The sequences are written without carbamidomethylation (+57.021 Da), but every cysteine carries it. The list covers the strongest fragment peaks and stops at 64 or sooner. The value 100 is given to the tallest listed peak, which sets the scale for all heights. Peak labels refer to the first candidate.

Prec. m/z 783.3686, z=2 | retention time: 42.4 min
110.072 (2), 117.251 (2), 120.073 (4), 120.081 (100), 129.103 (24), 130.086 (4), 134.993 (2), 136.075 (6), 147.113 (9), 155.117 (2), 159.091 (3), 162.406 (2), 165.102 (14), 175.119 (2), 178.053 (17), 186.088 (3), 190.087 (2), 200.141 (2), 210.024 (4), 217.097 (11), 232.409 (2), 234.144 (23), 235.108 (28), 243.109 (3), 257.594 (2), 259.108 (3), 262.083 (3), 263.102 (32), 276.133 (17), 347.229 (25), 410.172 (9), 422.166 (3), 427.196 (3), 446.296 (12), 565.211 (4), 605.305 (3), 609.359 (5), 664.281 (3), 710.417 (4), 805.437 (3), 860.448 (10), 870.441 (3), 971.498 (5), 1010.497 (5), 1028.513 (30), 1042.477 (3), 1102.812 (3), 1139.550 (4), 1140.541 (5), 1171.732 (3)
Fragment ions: 147.113 (y1), 234.144 (y2), 347.229 (y3), 446.296 (y4), 609.359 (y5), 710.417 (y6), 870.441 (y7), 971.498 (y8), 1028.513 (y9), 263.102 (b2), 410.172 (b3), 129.103 (y1-H2O), 130.086 (y1-NH3), 1010.497 (y9-H2O), 1139.550 (y10-NH3), 235.108 (a2), 186.088 (int(QG)), 262.083 (int(TC)), 276.133 (int(FQ)), 120.081 (imm F), 136.075 (imm Y)
Proposed peptides: {"FDFQGTCTYVLSK": "confident, 99%"}
PTMs: only the fixed ones
Molecular formula: C71H104N16O22S
Calculated monoisotopic mass: 1564.7232 Da
Matched intensity: 74%

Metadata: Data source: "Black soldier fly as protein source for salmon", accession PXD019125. organism=Salmo salar. Sample conditions: material: skin mucus; time: 7 weeks of feeding. The peptides result from digestion with trypsin. Acquisition details: instrument Q Exactive, fragmentation HCD.